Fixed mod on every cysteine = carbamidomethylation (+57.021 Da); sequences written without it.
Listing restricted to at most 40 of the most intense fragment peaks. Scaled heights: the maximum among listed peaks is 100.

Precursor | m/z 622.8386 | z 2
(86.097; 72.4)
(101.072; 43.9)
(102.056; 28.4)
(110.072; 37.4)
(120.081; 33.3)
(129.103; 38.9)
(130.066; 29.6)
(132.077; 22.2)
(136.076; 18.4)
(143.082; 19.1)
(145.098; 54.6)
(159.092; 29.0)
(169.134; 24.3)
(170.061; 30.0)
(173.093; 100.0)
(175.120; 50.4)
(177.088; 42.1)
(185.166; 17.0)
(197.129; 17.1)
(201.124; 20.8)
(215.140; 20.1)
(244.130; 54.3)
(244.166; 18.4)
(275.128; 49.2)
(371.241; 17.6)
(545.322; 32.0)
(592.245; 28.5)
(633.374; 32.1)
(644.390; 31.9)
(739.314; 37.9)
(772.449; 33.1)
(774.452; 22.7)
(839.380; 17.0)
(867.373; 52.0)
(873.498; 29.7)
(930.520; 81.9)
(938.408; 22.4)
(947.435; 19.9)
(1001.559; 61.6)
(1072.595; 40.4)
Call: TAAAGTQVAIWR, probability 99%
Molecular formula: C55H89N17O16
Calculated monoisotopic mass: 1243.6673 Da
Mass error: -3.8 ppm
Cleavages seen: 8 of 11
Source protein: TQXA domain-containing protein (SRIMR7_26685, A0ABY3Z6I0)
Residues: 150-161
Precursor neutral mass: 1243.663 Da
Annotated peaks:
m/z 173.093: b2
m/z 930.520: y8
m/z 86.097: imm L/I
m/z 1001.559: y9
m/z 145.098: a2
m/z 244.130: b3
m/z 175.120: y1
m/z 101.072: imm Q
m/z 1072.595: y10
m/z 772.449: y6
m/z 545.322: y4
m/z 644.390: y5
m/z 873.498: y7
m/z 159.092: imm W
m/z 143.082: internal AA

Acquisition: Sample source (organism): Streptomyces rimosus subsp. rimosus. Conditions of this sample: material: cells. Proteolysis was carried out with trypsin. These spectra were measured on Q Exactive HF. These are deconvoluted peaks, so an ion of higher charge, the precursor included, can appear at its 1+ m/z.